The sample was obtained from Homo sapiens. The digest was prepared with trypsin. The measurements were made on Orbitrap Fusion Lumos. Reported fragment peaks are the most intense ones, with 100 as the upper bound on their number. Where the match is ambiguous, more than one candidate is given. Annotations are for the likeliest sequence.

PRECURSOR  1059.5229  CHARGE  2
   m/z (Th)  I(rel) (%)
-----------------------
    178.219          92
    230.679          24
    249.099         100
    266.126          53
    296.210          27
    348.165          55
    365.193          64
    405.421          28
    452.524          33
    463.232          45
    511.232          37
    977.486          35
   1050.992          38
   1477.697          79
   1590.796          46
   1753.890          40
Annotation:
m/z 249.10: b2-17
m/z 266.13: b2
m/z 348.17: b3-17
m/z 365.19: b3
m/z 463.23: y4
m/z 511.23: b4-17
m/z 977.49: y8
m/z 1477.70: y14
m/z 1590.80: y15
Hits:
  QHVYIGSAGLDWQSLGQMK - highly likely
Mods: none
Molecular formula: C94H144N26O28S
Monoisotopic mass: 2117.0364 Da
Mass error: -2.4 ppm
Matched intensity: 64%
Bonds covered: 6 of 18
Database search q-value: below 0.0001
From protein: Inactive phospholipase D5 (PLD5, Q8N7P1)
Species: Homo sapiens
Neutral mass: 2117.031 Da